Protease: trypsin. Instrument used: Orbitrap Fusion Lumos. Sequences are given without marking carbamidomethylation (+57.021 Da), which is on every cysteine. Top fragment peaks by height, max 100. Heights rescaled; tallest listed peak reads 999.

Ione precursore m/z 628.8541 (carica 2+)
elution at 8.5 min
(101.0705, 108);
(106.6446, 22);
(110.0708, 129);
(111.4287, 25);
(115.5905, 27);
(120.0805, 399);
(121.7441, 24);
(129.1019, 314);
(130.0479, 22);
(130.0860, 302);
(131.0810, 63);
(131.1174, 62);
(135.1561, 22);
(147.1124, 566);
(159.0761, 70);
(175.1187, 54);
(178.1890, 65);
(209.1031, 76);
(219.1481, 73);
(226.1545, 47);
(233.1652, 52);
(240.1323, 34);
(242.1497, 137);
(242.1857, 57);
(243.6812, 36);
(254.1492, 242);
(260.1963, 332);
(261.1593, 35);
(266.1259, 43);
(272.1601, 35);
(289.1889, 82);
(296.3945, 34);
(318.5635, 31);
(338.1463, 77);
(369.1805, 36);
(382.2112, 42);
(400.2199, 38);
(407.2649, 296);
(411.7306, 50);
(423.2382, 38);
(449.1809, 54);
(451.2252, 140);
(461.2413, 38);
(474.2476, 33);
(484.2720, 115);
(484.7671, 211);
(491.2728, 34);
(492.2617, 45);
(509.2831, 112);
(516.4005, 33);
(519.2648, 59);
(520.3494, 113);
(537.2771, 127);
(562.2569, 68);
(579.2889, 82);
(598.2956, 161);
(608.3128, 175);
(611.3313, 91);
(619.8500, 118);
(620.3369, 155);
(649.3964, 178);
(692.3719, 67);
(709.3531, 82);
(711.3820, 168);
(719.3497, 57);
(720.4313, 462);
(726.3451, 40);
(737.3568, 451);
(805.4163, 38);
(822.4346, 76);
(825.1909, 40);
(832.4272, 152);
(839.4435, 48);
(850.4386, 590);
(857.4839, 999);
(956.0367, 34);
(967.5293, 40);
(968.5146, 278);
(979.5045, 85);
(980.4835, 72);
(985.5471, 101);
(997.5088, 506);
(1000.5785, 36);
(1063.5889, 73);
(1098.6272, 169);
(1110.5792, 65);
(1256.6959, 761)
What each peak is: y1 +K 147.1124, y2 +L 260.1963, y3 +F 407.2649, y4 +I 520.3494, y5 +E 649.3964, y6 +A 720.4313, y7 +H 857.4839, y8 +Q 985.5471, y9 +L 1098.6272, b2 +GT 159.0761, b3 +L 272.1601, b4 +Q 400.2199, b5 +H 537.2771, b6 +A 608.3128, b7 +E 737.3568, b7^2 369.1805, b8 +I 850.4386, b9 +F 997.5088, y1-H2O 129.1019, y1-NH3 130.0860, y2-H2O 242.1857, y8-H2O 967.5293, y8-NH3 968.5146, y8-H2O^2 484.2720, y8-NH3^2 484.7671, b3-H2O 254.1492, b4-H2O 382.2112, b5-H2O 519.2648, b7-H2O 719.3497, b8-H2O 832.4272, b9-H2O 979.5045, b9-NH3 980.4835, a2 131.0810, a5 509.2831, parent-H2O^2 619.8500, parent-NH3^2 620.3369, parent 1256.6959, internal HA 209.1031, internal IF-CO 233.1652, internal LQ 242.1497, internal IF 261.1593, internal QH 266.1259, internal HAE 338.1463, internal AEIF 461.2413, immonium Q 101.0705, immonium H 110.0708, immonium F 120.0805
Peptide candidates:
  GTLQHAEIFLK (confident, 99%)
Modifications: none
Formula: C58H93N15O16
Bonds covered: 9 of 10
Neutral mass: 1255.694 Da